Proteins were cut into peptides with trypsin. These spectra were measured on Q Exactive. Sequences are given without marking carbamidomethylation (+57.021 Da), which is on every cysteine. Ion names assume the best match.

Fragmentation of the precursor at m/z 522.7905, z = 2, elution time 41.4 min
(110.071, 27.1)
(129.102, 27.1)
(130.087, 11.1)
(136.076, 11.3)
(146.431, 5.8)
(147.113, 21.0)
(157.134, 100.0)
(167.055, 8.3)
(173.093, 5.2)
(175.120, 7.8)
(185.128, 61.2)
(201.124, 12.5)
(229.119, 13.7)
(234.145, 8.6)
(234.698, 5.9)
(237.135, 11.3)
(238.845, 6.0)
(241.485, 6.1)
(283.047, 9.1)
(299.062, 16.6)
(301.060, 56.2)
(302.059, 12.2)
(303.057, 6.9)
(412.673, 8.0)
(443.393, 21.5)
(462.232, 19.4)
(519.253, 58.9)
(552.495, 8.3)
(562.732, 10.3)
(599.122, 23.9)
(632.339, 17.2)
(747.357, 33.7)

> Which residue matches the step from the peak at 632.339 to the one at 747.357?
The distance between the peaks is 115.018, which fits the residue mass of aspartate (D), 115.027.

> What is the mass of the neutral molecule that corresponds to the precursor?
1043.566 Da = 2 × (m/z − 1.00728).

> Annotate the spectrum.
y1 +K 147.11
y2 +S 234.15
y5 +GGN 462.23
y6 +G 519.25
y7 +I 632.34
y8 +D 747.36
b2 +AL 185.13
y1-H2O 129.10
y1-NH3 130.09
a2 157.13
internal LD-CO 201.12
internal LD 229.12

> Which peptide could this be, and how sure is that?
ALLDIGGGNSK
Est. probability: 0.99
Alternative assignments: none

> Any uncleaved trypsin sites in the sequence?
None present.

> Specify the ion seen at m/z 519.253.
m/z 519.253 is identified as y6, representing the last 6 residues (GGGNSK), charge 1+.